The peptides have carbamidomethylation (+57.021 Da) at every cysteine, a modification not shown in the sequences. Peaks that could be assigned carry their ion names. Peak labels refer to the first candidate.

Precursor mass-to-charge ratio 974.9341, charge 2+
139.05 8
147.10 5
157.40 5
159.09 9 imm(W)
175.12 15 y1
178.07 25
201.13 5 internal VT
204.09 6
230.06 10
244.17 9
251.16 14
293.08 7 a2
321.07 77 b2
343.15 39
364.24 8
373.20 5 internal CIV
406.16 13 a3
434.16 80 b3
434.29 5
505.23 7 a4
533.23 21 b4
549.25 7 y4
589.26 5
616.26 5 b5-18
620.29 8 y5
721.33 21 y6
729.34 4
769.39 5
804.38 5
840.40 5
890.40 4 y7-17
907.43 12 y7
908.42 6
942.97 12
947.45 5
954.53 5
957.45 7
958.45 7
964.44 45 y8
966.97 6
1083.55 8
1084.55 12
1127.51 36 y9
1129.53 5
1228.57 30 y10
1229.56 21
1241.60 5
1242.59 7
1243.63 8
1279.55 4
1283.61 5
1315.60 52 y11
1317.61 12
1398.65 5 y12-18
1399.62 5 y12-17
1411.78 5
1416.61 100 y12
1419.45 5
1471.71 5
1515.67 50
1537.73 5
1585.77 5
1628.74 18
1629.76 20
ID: CCIVTSTYGWTANMER (99%)
Modified residues: only the fixed ones; Chemical formula: C81H125N23O27S3; Calculated monoisotopic mass: 1947.8277 Da; Mass error: +13.3 ppm; Backbone bonds with an ion: 12 of 15; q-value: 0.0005; Order not fixed by the main ion series: N13-E15

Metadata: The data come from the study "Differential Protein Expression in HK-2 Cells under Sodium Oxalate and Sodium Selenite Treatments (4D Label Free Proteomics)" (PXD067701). Source organism: Homo sapiens. Recorded for this sample: strain: HK-2; material: cells. Digestion of the proteins employed trypsin. Mass spectrometer Q Exactive, fragmentation HCD.